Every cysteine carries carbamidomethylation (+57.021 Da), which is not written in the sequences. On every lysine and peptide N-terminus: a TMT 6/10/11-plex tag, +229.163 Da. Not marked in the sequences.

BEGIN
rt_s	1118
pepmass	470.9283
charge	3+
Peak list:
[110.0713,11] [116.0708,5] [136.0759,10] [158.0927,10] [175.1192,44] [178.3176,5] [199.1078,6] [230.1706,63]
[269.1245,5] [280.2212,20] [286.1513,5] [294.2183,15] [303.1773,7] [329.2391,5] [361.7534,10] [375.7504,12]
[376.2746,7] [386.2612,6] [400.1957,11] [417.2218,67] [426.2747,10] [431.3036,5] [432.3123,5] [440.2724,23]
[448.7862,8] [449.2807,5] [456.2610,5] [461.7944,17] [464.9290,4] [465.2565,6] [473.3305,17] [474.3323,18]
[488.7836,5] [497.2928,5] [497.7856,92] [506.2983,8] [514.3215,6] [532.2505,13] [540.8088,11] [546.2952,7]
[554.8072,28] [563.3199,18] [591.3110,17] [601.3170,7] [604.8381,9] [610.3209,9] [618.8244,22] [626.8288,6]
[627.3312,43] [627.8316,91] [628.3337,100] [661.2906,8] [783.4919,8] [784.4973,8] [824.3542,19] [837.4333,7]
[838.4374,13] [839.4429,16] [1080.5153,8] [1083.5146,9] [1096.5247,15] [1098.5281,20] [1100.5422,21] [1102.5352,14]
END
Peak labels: 497.7856 = b4^2, 417.2218 = y3, 230.1706 = whole tag, 175.1192 = y1, 554.8072 = b5^2, 440.2724 = b3^2, 824.3542 = y6, 294.2183 = b1^2, 532.2505 = y4, 375.7504 = b2^2, 400.1957 = y3-17, 158.0927 = y1-17, 136.0759 = immonium Y, 610.3209 = b6-17^2, 661.2906 = y5, 303.1773 = y2, 546.2952 = b5-17^2, 465.2565 = prec-17^3, 488.7836 = b4-18^2, 286.1513 = y2-17, 464.9290 = prec-18^3
Top candidate: KYEDNQR
Est. probability: 0.99
Also possible: n/a
Elemental formula: C55[13C]8H101N15[15N]2O19 | Mass error: -2.7 ppm | Intensity explained: 41% | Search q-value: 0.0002 | From protein: Laminin subunit beta-1 (LAMB1, P07942) | Residues: 1746-1752 | Protein's organism: Homo sapiens

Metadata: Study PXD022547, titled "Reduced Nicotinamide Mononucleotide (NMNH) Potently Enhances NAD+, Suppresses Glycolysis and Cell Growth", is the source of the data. The sample was taken from Homo sapiens. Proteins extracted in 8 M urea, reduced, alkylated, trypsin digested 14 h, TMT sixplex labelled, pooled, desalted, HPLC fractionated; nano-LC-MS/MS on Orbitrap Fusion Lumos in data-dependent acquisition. Sample details: material: cultured cells. Enzymatic digestion was performed using trypsin. Instrument and fragmentation method: Orbitrap Fusion Lumos, HCD.